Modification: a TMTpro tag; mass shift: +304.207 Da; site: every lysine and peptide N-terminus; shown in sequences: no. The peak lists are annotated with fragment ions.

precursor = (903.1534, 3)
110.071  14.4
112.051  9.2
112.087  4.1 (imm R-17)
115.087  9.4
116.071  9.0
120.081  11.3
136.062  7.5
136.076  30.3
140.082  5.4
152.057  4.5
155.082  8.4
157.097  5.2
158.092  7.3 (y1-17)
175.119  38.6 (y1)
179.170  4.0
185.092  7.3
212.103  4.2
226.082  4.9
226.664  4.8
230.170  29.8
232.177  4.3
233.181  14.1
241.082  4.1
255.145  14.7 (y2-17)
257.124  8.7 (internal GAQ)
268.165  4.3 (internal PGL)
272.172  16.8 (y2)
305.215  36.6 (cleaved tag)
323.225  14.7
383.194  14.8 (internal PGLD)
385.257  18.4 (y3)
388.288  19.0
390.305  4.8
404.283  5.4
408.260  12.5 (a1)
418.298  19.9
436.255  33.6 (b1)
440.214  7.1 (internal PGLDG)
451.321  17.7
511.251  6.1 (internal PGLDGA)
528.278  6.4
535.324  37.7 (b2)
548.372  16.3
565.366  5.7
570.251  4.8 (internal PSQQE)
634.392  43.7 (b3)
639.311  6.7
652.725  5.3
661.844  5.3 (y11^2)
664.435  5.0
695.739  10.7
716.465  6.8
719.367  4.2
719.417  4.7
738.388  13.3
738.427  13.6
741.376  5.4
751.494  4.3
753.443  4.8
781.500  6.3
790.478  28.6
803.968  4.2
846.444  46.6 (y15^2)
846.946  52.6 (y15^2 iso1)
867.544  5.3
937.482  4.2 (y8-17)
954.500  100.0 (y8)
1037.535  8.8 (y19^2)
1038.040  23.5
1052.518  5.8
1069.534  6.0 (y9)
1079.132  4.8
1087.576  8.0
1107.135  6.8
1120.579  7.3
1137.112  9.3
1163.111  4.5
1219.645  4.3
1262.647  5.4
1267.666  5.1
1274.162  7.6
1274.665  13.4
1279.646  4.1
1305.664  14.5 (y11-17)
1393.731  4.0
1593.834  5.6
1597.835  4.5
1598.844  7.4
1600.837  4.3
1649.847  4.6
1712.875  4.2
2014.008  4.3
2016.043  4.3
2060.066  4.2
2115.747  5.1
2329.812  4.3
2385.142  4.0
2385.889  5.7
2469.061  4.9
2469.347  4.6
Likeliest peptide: MVVPGLDGAQIPRDPSQQELPR (90%)
Modified residues: only the fixed ones; Formula: C111[13C]7H196N32[15N]2O36S; Error: -2.4 ppm; Share of listed intensity explained: 47%; Bond coverage: 10 of 21; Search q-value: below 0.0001; Protein's organism: Homo sapiens; Measured neutral mass: 2706.438 Da; Residues whose order the peaks leave open: P4-D7, G8-I11, P12-R13, P15-E19

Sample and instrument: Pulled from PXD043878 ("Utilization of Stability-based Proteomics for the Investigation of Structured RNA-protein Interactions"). The biological material was derived from Homo sapiens. Conditions of this sample: strain: LNCaP; material: nuclear lysate. The digesting enzyme was trypsin. Fragmentation: HCD; instrument: Orbitrap Exploris 480.